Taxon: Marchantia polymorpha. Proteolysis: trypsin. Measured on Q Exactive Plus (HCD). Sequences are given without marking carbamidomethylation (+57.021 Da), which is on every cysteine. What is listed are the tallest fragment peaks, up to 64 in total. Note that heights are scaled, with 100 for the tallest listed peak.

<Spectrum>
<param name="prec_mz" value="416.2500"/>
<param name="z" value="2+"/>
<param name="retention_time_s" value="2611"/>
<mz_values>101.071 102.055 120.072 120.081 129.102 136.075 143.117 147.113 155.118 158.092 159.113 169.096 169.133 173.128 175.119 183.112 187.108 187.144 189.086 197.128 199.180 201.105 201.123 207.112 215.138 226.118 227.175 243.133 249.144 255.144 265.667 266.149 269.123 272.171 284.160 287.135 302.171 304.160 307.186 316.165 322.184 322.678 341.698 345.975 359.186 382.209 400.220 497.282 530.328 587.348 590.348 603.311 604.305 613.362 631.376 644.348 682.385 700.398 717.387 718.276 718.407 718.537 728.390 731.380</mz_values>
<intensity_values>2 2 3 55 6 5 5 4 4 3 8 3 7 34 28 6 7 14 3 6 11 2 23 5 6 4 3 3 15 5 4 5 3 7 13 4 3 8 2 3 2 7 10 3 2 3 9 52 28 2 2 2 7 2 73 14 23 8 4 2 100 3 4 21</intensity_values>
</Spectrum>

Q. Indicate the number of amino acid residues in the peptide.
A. 7 residues long.

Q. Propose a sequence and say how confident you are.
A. ISTILER
Match probability: 98%

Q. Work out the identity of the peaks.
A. 175.119 y1, 304.160 y2, 530.328 y4, 265.667 y4^2, 631.376 y5, 718.407 y6, 201.123 b2, 302.171 b3, 158.092 y1-17, 287.135 y2-17, 400.220 y3-17, 613.362 y5-18, 307.186 y5-18^2, 700.398 y6-18, 183.112 b2-18, 284.160 b3-18, 173.128 a2, 187.144 internal-TI-28, 189.086 internal-ST, 197.128 internal-TI-18, 199.180 internal-IL-28, 215.138 internal-TI, 227.175 internal-IL, 243.133 internal-LE, 102.055 immonium E

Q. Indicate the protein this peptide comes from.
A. TOG domain-containing protein (Mp_6g12110, A0AAF6BR48), residues 1304 to 1310 (not unique: other genes encoding it, 1).